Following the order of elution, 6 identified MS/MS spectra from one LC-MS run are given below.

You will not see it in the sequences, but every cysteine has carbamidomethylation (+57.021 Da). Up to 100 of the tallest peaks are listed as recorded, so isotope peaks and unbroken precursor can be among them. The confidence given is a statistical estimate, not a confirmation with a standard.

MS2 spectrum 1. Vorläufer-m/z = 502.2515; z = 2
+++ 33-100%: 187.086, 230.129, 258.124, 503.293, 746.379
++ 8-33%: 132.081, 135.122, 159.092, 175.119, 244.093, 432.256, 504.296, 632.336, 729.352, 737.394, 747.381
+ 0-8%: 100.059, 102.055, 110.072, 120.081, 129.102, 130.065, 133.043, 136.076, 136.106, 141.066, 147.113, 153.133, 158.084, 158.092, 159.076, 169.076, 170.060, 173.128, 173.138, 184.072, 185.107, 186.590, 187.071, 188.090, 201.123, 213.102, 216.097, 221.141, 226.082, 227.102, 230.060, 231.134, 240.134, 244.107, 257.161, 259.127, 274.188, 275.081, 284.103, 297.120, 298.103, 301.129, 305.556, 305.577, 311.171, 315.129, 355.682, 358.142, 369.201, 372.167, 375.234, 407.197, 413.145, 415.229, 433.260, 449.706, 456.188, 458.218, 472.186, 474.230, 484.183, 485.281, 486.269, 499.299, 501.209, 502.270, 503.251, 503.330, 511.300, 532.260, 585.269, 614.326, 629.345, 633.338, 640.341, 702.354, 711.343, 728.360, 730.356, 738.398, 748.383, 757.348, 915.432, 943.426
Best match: AWNEAGTVR, high
Molecular formula: C43H66N14O14
Calculated monoisotopic mass: 1002.4883 Da
From protein: Cartilage intermediate layer protein 2 (Cilp2, D3Z7H8)
Taxon: Mus musculus
Peak labels: 102.055: immonium E, 141.066: internal GT-H2O, 158.092: y1-NH3, 159.076: internal GT, 159.092: immonium W, 173.128: internal TV-CO, 175.119: y1, 201.123: internal TV, 216.097: internal NE-CO, 226.082: internal NE-H2O, 230.129: a2, 231.134: a2 isotope, 244.093: internal NE, 257.161: y2-NH3, 258.124: b2, 259.127: b2 isotope, 274.188: y2, 297.120: internal NEA-H2O, 301.129: internal WN, 315.129: internal NEA, 372.167: b3, 375.234: y3, 415.229: y4-NH3, 432.256: y4, 433.260: y4 isotope, 458.218: y8-NH3 2+, 484.183: b4-NH3, 485.281: y5-H2O, 486.269: y5-NH3, 501.209: internal WNEA, 614.326: y6-H2O, 632.336: y6, 633.338: y6 isotope, 729.352: y7-NH3, 730.356: y7-NH3 isotope, 746.379: y7, 747.381: y7 isotope, 748.383: y7 2nd isotope, 915.432: y8-NH3

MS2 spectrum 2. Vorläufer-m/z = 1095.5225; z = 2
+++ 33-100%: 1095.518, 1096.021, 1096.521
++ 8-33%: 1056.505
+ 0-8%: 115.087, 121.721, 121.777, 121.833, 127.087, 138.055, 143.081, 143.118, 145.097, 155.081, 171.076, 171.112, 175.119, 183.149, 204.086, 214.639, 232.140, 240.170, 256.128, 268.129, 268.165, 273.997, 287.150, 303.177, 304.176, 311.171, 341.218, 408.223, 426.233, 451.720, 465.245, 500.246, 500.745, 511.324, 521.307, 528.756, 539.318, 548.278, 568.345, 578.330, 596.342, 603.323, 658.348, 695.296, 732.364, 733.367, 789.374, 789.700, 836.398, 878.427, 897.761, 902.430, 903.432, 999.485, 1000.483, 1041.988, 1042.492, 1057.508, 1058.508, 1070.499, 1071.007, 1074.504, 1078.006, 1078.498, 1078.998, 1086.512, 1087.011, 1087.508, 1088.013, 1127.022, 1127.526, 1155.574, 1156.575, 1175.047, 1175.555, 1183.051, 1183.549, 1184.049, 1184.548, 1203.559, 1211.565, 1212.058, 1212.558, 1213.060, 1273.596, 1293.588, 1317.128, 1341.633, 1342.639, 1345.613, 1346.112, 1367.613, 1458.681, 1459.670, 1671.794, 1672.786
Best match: FRGLEEGQAQAGQCPSLEGR, high
Molecular formula: C90H144N30O32S
Calculated monoisotopic mass: 2189.0284 Da
From protein: EMILIN-1 (Emilin1, Q99K41)
Taxon: Mus musculus
Peak labels: 175.119: y1, 232.140: y2, 287.150: b2-NH3, 304.176: b2, 528.756: y10-H2O 2+, 603.323: b5, 658.348: y6, 732.364: b6, 733.367: b6 isotope, 1056.505: y10-H2O, 1057.508: y10-H2O isotope, 1058.508: y10-H2O 2nd isotope, 1074.504: y10, 1086.512: prec-H2O 2+, 1087.011: prec-NH3 2+, 1087.508: prec-NH3 2+ isotope, 1088.013: prec-NH3 2+ 2nd isotope, 1095.518: prec 2+, 1096.021: prec 2+ isotope, 1096.521: prec 2+ 2nd isotope, 1273.596: y12, 1458.681: y14

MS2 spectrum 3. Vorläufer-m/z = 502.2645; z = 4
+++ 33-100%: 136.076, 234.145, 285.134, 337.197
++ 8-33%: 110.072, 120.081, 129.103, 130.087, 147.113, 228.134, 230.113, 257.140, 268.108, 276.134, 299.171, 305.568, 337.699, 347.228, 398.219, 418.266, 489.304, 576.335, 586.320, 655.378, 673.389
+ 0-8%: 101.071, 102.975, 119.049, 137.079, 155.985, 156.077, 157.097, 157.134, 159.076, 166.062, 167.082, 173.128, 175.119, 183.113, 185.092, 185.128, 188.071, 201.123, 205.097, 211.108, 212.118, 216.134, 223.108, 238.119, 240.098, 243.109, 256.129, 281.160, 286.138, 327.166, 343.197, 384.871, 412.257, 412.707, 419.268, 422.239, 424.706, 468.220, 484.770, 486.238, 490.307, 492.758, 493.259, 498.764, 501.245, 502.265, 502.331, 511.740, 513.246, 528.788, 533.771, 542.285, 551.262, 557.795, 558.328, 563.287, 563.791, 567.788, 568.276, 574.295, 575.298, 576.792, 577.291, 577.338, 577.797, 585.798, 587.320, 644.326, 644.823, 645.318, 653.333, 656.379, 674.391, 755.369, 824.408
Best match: FHLDKNQLSSYPSAALSK, high
Molecular formula: C90H140N24O28
Calculated monoisotopic mass: 2005.0269 Da
From protein: Chondroadherin (Chad, O55226)
Taxon: Mus musculus
Peak labels: 101.071: immonium Q, 110.072: immonium H, 120.081: immonium F, 129.103: y1-H2O, 130.087: y1-NH3, 136.076: immonium Y, 137.079: immonium Y isotope, 147.113: y1, 157.097: internal PS-CO, 157.134: internal AL-CO, 159.076: internal SA, 167.082: internal PS-H2O, 185.092: internal PS, 185.128: internal AL, 201.123: y4-NH3 2+, 216.134: y2-H2O, 230.113: internal SAA, 234.145: y2, 238.119: internal PSA-H2O, 243.109: internal NQ, 256.129: internal PSA, 257.140: a2, 285.134: b2, 286.138: b2 isotope, 327.166: internal PSAA, 337.197: y7 2+, 337.699: y7 2+ isotope, 343.197: internal SAAL, 347.228: y3, 398.219: b3, 418.266: y4, 419.268: y4 isotope, 489.304: y5, 490.307: y5 isotope, 498.764: b8 2+, 502.265: prec 4+, 513.246: b4, 533.771: b9-NH3 2+, 542.285: b9 2+, 558.328: y6-H2O, 576.335: y6, 576.792: b10-H2O 2+, 577.291: b10-H2O 2+ isotope, 577.338: y6 isotope, 577.797: b10-H2O 2+ 2nd isotope, 585.798: b10 2+, 655.378: y7-H2O, 656.379: y7-H2O isotope, 673.389: y7, 674.391: y7 isotope

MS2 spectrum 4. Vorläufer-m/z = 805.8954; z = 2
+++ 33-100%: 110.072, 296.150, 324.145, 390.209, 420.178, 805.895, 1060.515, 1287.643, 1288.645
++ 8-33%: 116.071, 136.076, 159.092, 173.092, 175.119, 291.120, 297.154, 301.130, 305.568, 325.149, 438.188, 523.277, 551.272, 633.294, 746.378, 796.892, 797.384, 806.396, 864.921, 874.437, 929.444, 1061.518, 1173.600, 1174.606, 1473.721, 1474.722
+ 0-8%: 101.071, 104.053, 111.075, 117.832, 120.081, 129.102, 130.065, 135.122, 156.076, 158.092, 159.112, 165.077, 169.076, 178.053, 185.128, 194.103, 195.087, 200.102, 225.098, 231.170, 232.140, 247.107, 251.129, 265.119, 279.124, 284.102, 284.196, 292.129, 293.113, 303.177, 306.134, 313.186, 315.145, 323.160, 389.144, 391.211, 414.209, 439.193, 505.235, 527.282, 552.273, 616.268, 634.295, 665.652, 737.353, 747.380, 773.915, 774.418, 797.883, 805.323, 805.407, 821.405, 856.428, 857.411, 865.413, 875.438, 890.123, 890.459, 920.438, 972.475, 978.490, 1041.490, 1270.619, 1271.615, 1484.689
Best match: HWNIWQIQDSAGR, high
Molecular formula: C72H103N23O20
Calculated monoisotopic mass: 1609.7750 Da
From protein: Collagen alpha-1(IX) chain (Col9a1, Q05722)
Taxon: Mus musculus
Peak labels: 101.071: immonium Q, 110.072: immonium H, 111.075: immonium H isotope, 158.092: y1-NH3, 159.092: immonium W, 175.119: y1, 232.140: y2, 296.150: a2, 297.154: a2 isotope, 301.130: internal WN, 303.177: y3, 306.134: b2-H2O, 315.145: internal WQ, 324.145: b2, 325.149: b2 isotope, 390.209: y4, 391.211: y4 isotope, 420.178: b3-H2O, 438.188: b3, 439.193: b3 isotope, 505.235: y5, 523.277: a4, 551.272: b4, 552.273: b4 isotope, 616.268: y6-NH3, 633.294: y6, 634.295: y6 isotope, 737.353: b5, 746.378: y7, 747.380: y7 isotope, 796.892: prec-H2O 2+, 797.384: prec-NH3 2+, 797.883: prec-NH3 2+ isotope, 805.895: prec 2+, 806.396: prec 2+ isotope, 856.428: y8-H2O, 857.411: y8-NH3, 874.437: y8, 875.438: y8 isotope, 978.490: b7, 1060.515: y9, 1061.518: y9 isotope, 1173.600: y10, 1174.606: y10 isotope, 1270.619: y11-NH3, 1271.615: y11-NH3 isotope, 1287.643: y11, 1288.645: y11 isotope, 1473.721: y12, 1474.722: y12 isotope

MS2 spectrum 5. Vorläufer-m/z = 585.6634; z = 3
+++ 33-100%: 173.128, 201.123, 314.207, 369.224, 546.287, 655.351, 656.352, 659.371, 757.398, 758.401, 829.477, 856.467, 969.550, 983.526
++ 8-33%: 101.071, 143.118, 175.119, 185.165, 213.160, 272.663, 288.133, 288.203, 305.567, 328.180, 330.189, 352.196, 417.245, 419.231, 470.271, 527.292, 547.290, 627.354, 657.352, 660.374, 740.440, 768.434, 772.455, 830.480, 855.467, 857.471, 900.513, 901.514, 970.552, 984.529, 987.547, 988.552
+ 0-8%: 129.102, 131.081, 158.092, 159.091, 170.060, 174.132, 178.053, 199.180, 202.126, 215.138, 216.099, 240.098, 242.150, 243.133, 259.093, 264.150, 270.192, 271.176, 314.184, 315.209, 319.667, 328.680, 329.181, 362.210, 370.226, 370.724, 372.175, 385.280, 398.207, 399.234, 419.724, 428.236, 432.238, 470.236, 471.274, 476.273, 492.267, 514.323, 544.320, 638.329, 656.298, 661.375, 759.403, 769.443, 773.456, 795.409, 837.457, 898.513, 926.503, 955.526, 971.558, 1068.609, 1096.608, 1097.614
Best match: IREQQLSAGIIEELR, high
Molecular formula: C75H131N23O25
Calculated monoisotopic mass: 1753.9686 Da
From protein: Sushi repeat-containing protein SRPX2 (Srpx2, Q8R054)
Taxon: Mus musculus
Peak labels: 101.071: immonium Q, 158.092: y1-NH3, 175.119: y1, 215.138: internal IE-CO, 216.099: internal SAG, 242.150: internal QL, 243.133: internal IE, 259.093: internal EE, 264.150: b4 2+, 270.192: b2, 271.176: y2-NH3, 288.203: y2, 319.667: b5-NH3 2+, 328.180: b5 2+, 328.680: b5 2+ isotope, 329.181: internal QLS, 330.189: y5 2+, 372.175: internal IEE, 399.234: b3, 417.245: y3, 419.231: b7-H2O 2+, 419.724: b7-NH3 2+, 428.236: b7 2+, 492.267: b9 2+, 527.292: b4, 546.287: y4, 547.290: y4 isotope, 627.354: a5, 638.329: b5-NH3, 655.351: b5, 659.371: y5, 660.374: y5 isotope, 661.375: y5 2nd isotope, 740.440: a6, 768.434: b6, 769.443: b6 isotope, 772.455: y6, 773.456: y6 isotope, 829.477: y7, 830.480: y7 isotope, 837.457: b7-H2O, 855.467: b7, 898.513: a8, 900.513: y8, 901.514: y8 isotope, 926.503: b8, 955.526: a9, 983.526: b9, 984.529: b9 isotope, 987.547: y9, 988.552: y9 isotope, 1068.609: a10, 1096.608: b10, 1097.614: b10 isotope
Further peaks fit a co-eluting peptide: TVLVTWTPPR, charge 2, m/z 585.34; its peaks: 201.123: b2, 314.207: b3, 369.224: y3, 470.271: y4, 514.323: b5, 656.352: y5, 757.398: y6, 856.467: y7, 969.550: y8

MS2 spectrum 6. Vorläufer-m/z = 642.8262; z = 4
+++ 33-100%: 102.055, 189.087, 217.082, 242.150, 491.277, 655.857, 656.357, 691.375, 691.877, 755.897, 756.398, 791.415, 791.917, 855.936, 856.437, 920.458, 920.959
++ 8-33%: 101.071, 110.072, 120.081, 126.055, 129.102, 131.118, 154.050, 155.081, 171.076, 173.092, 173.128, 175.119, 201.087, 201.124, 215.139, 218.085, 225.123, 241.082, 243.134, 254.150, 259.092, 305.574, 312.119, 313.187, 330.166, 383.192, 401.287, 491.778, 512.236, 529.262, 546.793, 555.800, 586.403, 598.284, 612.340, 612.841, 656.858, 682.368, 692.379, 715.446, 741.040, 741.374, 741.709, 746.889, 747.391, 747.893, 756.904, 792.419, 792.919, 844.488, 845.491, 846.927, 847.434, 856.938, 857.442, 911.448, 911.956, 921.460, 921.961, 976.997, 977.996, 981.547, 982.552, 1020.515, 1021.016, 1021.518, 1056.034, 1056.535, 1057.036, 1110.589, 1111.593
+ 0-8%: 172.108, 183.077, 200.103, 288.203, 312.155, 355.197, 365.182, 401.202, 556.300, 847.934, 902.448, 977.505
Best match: SELQASLEEAEASLEHEEGKILR, high
Molecular formula: C108H178N30O42
Calculated monoisotopic mass: 2567.2715 Da
From protein: Myosin-4 (Myh4, Q5SX39)
Taxon: Mus musculus
Peak labels: 101.071: immonium Q, 102.055: immonium E, 110.072: immonium H, 172.108: internal QA-CO, 173.092: internal EA-CO, 173.128: internal SL-CO, 175.119: y1, 183.077: internal EA-H2O, 189.087: a2, 200.103: internal QA, 201.087: internal EA, 201.124: internal SL, 215.139: internal EL-CO, 217.082: b2, 218.085: b2 isotope, 225.123: internal EL-H2O, 241.082: internal EE-H2O, 242.150: internal LQ, 243.134: internal EL, 259.092: internal EE, 288.203: y2, 312.155: b3-H2O, 313.187: internal LQA, 330.166: b3, 401.202: internal ASLE, 401.287: y3, 491.277: y8 2+, 491.778: y8 2+ isotope, 512.236: b5-NH3, 529.262: b5, 546.793: y9-H2O 2+, 555.800: y9 2+, 556.300: y9 2+ isotope, 586.403: y5, 598.284: b6-H2O, 612.340: y10 2+, 612.841: y10 2+ isotope, 655.857: y11 2+, 656.357: y11 2+ isotope, 656.858: y11 2+ 2nd isotope, 682.368: y12-H2O 2+, 691.375: y12 2+, 691.877: y12 2+ isotope, 692.379: y12 2+ 2nd isotope, 715.446: y6, 746.889: y13-H2O 2+, 747.391: y13-H2O 2+ isotope, 747.893: y13-H2O 2+ 2nd isotope, 755.897: y13 2+, 756.398: y13 2+ isotope, 756.904: y13 2+ 2nd isotope, 791.415: y14 2+, 791.917: y14 2+ isotope, 792.419: y14 2+ 2nd isotope, 792.919: y14 2+ 3rd isotope, 844.488: y7, 845.491: y7 isotope, 846.927: y15-H2O 2+, 847.434: y15-H2O 2+ isotope, 847.934: y15-H2O 2+ 2nd isotope, 855.936: y15 2+, 856.437: y15 2+ isotope, 856.938: y15 2+ 2nd isotope, 857.442: y15 2+ 3rd isotope, 911.448: y16-H2O 2+, 911.956: y16-H2O 2+ isotope, 920.458: y16 2+, 920.959: y16 2+ isotope, 921.460: y16 2+ 2nd isotope, 921.961: y16 2+ 3rd isotope, 976.997: y17 2+, 977.505: y17 2+ isotope, 981.547: y8, 982.552: y8 isotope, 1020.515: y18 2+, 1021.016: y18 2+ isotope, 1021.518: y18 2+ 2nd isotope, 1056.034: y19 2+, 1056.535: y19 2+ isotope, 1057.036: y19 2+ 2nd isotope, 1110.589: y9, 1111.593: y9 isotope

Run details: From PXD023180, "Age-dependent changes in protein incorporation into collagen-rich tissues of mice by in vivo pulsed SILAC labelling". Species sampled: Mus musculus. Sample details: treatment: pulsed SILAC heavy lysine diet. Digested with trypsin. Fragmentation | HCD.